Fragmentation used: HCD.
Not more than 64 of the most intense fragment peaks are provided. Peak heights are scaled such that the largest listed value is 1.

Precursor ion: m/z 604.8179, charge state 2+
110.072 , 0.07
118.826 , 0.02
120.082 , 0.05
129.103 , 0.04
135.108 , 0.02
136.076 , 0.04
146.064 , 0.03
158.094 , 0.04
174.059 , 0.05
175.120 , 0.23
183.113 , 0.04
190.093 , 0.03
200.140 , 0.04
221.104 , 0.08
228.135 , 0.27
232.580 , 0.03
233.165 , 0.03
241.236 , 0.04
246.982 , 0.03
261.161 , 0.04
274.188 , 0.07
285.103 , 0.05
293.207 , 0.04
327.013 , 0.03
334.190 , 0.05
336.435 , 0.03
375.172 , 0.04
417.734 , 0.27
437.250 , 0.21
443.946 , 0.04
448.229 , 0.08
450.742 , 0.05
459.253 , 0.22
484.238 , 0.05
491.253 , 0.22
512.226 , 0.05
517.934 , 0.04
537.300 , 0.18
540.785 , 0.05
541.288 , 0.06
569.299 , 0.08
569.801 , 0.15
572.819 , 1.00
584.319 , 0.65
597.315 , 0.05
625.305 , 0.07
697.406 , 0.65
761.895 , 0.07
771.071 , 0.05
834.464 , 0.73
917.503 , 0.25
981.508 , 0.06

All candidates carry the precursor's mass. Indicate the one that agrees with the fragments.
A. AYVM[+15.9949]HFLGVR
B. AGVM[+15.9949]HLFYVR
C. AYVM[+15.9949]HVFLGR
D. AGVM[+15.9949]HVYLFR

B; AGVM[+15.9949]HLFYVR.

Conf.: 0.99
Ions assigned: imm(H) (110.072) | imm(F) (120.082) | imm(Y) (136.076) | y1-NH3 (158.094) | y1 (175.120) | a3 (200.140) | b3 (228.135) | internal-LF-CO (233.165) | internal-LF (261.161) | y2 (274.188) | internal-M[+15.9949]H (285.103) | b4 (375.172) | y6^2 (417.734) | y3 (437.250) | b5-CH4SO (448.229) | y7-CH4SO^2 (459.253) | a5 (484.238) | y7^2 (491.253) | b5 (512.226) | y9-CH4SO^2 (537.300) | y8^2 (540.785) | y8^2 isotope (541.288) | y9^2 (569.299) | prec-CH4SO^2 (572.819) | y4 (584.319) | a6 (597.315) | b6 (625.305) | y5 (697.406) | y6 (834.464) | y7-CH4SO (917.503) | y7 (981.508)